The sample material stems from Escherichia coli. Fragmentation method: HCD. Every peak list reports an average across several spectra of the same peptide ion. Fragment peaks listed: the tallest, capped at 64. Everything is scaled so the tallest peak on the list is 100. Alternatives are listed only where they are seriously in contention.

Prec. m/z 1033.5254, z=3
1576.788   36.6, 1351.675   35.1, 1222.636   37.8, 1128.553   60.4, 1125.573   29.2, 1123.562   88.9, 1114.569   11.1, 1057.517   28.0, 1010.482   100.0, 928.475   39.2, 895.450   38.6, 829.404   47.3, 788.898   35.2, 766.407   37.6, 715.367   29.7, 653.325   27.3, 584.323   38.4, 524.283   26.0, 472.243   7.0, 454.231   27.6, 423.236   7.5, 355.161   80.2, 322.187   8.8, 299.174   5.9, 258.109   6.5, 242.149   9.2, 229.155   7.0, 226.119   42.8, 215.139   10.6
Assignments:
mz,ion
226.119,int. PQ
258.109,int. QE
322.187,y2
355.161,int. PQE
423.236,y3
454.231,int. PQEV
524.283,y4
653.325,y5
766.407,y6
788.898,y13++
895.450,y7
1010.482,y8
1123.562,y9
1222.636,y10
1351.675,y11
1576.788,y13
Peptide matches: {"LHKAHYVLM[Oxidation]NVEAPQEVIDELETTFR": "probable, 90%"}
Calculated mass: 3097.5543 Da
Matched intensity: 66%
Bond coverage: 11 of 25
Stretches of unproven order: L1-A13, P14-Q15, F25-R26